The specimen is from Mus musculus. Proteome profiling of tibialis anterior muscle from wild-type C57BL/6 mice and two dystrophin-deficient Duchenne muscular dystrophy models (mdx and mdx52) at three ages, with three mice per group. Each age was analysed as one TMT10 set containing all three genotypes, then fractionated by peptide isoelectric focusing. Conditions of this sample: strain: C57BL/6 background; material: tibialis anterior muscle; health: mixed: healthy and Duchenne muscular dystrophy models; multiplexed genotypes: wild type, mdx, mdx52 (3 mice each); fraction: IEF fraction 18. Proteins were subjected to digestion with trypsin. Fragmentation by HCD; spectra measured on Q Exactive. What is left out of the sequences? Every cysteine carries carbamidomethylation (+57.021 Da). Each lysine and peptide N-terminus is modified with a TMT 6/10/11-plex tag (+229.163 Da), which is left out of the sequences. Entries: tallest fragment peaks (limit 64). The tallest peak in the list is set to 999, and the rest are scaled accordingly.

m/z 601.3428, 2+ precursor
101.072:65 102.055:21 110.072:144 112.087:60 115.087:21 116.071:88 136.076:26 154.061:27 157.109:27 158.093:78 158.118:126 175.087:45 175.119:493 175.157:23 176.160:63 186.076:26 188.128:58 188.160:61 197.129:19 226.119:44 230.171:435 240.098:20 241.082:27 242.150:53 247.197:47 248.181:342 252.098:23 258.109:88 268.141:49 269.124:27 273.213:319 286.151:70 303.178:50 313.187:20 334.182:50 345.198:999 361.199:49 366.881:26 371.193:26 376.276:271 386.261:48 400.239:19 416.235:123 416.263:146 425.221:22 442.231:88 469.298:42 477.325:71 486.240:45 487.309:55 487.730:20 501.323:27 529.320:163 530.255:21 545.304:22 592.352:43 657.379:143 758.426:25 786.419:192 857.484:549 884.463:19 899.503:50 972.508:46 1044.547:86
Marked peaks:
101.072,imm. Q
102.055,imm. E
112.087,imm. R-NH3
157.109,y1-H2O
158.093,y1-NH3
175.119,y1
230.171,whole tag
240.098,int. QE-H2O
242.150,int. IQ
258.109,int. QE
286.151,y2-NH3
303.178,y2
313.187,int. AIQ
345.198,b1
371.193,int. IQE
416.235,b2
416.263,y3
442.231,int. AIQE
501.323,a3
529.320,b3
545.304,y4
657.379,b4
758.426,a5
786.419,b5
857.484,y7
899.503,b6
Match: N[+0.9840]AIQEIQR
How sure: 0.99
Chemical formula: C48[13C]4H89N14[15N]O17 | Precursor error: +3.7 ppm | Bond coverage: 7 of 7 | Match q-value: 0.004 | Observed mass: 1200.671 Da | Order taken from the database: none